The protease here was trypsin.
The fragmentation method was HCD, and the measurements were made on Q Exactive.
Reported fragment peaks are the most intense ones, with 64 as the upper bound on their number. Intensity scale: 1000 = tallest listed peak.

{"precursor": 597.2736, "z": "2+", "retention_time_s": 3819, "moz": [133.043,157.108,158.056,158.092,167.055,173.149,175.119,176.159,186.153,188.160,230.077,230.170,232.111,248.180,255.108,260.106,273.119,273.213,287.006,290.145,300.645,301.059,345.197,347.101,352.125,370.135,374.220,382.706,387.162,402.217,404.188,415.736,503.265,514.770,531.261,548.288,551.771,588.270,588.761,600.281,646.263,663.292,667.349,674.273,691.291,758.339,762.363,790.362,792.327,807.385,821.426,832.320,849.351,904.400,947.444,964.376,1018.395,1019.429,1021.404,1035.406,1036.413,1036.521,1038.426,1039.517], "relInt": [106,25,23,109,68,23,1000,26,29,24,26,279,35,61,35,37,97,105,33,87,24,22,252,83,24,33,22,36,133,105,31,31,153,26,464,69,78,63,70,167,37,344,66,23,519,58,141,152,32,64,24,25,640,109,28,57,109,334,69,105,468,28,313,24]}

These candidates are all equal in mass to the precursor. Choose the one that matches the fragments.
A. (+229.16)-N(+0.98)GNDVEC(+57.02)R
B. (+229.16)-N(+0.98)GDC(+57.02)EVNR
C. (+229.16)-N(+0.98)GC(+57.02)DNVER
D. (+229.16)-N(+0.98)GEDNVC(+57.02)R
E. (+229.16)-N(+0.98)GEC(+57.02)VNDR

E fits best.

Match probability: 99%
Matched peaks: 133.043 [immonium C(cam)]; 157.108 [y1-H2O]; 158.092 [y1-NH3]; 175.119 [y1]; 230.077 [int(ND)]; 230.170 [cleaved tag]; 232.111 [int(C(+57.02)V-CO)]; 260.106 [int(C(+57.02)V)]; 273.119 [y2-NH3]; 290.145 [y2]; 345.197 [b1]; 347.101 [int(GEC(+57.02))]; 374.220 [a2]; 387.162 [y3-NH3]; 402.217 [b2]; 404.188 [y3]; 531.261 [b3]; 588.270 [parent-H2O²⁺]; 588.761 [parent-NH3²⁺]; 646.263 [y5-NH3]; 663.292 [y5]; 691.291 [b4]; 762.363 [a5]; 790.362 [b5]; 792.327 [y6]; 832.320 [y7-NH3]; 849.351 [y7]; 904.400 [b6]; 1019.429 [b7]